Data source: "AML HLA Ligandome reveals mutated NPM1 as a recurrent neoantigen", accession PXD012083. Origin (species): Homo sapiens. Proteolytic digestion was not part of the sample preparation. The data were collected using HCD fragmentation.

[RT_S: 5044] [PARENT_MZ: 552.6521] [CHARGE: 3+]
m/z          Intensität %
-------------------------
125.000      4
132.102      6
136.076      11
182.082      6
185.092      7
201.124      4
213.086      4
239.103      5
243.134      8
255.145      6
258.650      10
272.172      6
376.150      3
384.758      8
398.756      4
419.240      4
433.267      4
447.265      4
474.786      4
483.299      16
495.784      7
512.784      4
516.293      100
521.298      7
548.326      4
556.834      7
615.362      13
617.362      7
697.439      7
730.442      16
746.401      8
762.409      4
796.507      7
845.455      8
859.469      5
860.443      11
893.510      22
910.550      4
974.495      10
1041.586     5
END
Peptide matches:
* DLRKLAVNMVPFPR, probability 0.99
PTMs: none | Elemental formula: C75H126N22O18S | Monoisotopic mass: 1654.9341 Da | Explained intensity: 54% | Backbone bonds with an ion: 7 of 13 | Observed mass: 1654.934 Da | Order not fixed by the main ion series: D1-A6, P13-R14
Peak labels:
201.124	a2
255.145	y2-NH3
258.650	y4 2+
272.172	y2
398.756	b7 2+
419.240	y3
447.265	b8-NH3 2+
512.784	b9-NH3 2+
516.293	y4
521.298	b9 2+
615.362	y5
697.439	b6
746.401	y6
796.507	b7
860.443	y7
910.550	b8
1041.586	b9
Probably co-isolated: DPYLRSLEL/2 at m/z 553.30, with y1 132.102, b2 213.086, b3 376.150, y5 617.362, y6 730.442, b7 845.455, y7 893.510, b8 974.495